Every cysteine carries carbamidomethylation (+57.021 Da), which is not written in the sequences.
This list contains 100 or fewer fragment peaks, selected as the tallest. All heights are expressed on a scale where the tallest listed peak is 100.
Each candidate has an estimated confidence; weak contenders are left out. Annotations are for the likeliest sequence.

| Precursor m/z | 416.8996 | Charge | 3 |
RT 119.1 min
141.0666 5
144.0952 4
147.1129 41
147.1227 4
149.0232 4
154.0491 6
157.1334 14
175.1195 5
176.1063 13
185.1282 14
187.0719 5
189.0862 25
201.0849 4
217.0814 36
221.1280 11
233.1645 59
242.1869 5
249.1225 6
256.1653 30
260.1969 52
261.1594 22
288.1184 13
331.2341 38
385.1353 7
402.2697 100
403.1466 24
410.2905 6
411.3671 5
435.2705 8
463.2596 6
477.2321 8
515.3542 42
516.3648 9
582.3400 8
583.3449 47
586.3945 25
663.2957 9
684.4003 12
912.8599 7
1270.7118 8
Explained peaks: 147.11 [y1], 157.13 [int(AL-CO)], 185.13 [int(AL)], 187.07 [int(AD)], 189.09 [int(SE-CO)], 201.08 [int(EA)], 217.08 [int(SE)], 233.16 [a2], 242.19 [y2-H2O], 256.17 [int(ALA)], 260.20 [y2], 261.16 [b2], 288.12 [int(SEA)], 331.23 [y3], 402.27 [y4], 403.15 [int(SEAD)], 477.23 [b4], 515.35 [y5], 586.39 [y6], 663.30 [b6], 684.40 [y7-NH3]
Interpretation: FISEADALAALK, 99%
Modified residues: none; Elemental formula: C57H93N13O18; Monoisotopic mass: 1247.6762 Da; Precursor mass error: +0.7 ppm; Share of listed intensity explained: 78%; Bond coverage: 8 of 11; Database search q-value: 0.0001; Protein match: Polyribonucleotide nucleotidyltransferase (pnp, Q6MMS2); Location: 192-203; Organism: Bdellovibrio bacteriovorus; Precursor neutral mass: 1247.677 Da

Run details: Experimental condition: organism: Bdellovibrio bacteriovorus; material: cells; extract: whole cell extract; method: Q Exactive, HCD, 120 min gradient. The sample was digested using trypsin. These are HCD spectra.